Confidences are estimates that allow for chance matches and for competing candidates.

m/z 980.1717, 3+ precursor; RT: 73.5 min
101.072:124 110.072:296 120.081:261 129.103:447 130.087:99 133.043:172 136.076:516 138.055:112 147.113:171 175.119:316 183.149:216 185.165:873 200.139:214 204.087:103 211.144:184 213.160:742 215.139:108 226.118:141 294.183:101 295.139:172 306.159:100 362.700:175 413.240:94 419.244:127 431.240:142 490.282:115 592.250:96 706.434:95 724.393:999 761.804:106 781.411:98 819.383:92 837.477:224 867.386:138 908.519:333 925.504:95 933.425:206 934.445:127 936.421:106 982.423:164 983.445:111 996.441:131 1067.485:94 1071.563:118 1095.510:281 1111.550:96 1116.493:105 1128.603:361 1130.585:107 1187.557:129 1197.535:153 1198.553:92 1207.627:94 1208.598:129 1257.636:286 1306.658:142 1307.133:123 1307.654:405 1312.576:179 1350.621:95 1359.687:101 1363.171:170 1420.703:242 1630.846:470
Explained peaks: 175.12 (y1); 306.16 (y2); 419.24 (y3); 490.28 (y4); 724.39 (y6); 362.70 (y6++); 837.48 (y7); 908.52 (y8); 1071.56 (y9); 1128.60 (y10); 1257.64 (y11); 1420.70 (y12); 1630.85 (y14); 1363.17 (y25++); 213.16 (b2); 1208.60 (b12); 1307.65 (b13); 185.17 (a2); 183.15 (int(PI-CO)); 211.14 (int(PI)); 110.07 (H immonium); 136.08 (Y immonium)
Proposed peptide: IVLDSGDGVTHNVPIYEGYALPHAIMR at M+1 [high, 90%]
Elemental formula: C132H205N35O39S
Precursor neutral mass: 2937.493 Da (M+1 peak)
Stretches of unproven order: I1-V2, L3-N12, P14-I15, P22-H23

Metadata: The sample derives from Homo sapiens. Sample details: material: liver tissue; method: LC-MS/MS, Q Exactive HF. MS2 fragmentation method: HCD.